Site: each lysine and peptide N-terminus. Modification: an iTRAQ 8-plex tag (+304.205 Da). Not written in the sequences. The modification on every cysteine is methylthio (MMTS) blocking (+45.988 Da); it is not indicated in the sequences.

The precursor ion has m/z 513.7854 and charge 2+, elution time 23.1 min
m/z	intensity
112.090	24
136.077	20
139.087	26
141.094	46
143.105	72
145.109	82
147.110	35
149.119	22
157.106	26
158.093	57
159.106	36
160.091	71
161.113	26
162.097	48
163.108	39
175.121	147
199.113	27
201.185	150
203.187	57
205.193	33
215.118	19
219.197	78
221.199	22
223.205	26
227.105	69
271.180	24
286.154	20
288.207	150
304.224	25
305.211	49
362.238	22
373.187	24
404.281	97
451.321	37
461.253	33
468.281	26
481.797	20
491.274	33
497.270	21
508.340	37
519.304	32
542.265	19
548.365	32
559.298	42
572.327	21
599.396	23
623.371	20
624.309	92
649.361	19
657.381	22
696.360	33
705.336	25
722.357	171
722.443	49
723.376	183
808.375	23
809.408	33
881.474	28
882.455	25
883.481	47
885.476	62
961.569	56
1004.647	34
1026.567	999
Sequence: YNGGVGR
ID confidence: very likely
Monoisotopic mass: 1025.5561 Da; Precursor error: +0.1 ppm; Bonds covered: 3 of 6; Source protein: Large ribosomal subunit protein uL22 (RPL17, P18621)
Ions assigned: 136.077 imm Y, 158.093 y1-NH3, 175.121 y1, 215.118 y2-NH3, 305.211 cleaved tag, 468.281 b1, 542.265 y6-NH3, 559.298 y6, 696.360 b4, 1026.567 precursor

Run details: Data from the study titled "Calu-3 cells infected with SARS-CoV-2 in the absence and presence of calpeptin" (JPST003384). The sample under study is from Homo sapiens. Sample details: strain: Calu-3; material: cells. The protease here was trypsin. The spectra were recorded on TripleTOF 5600.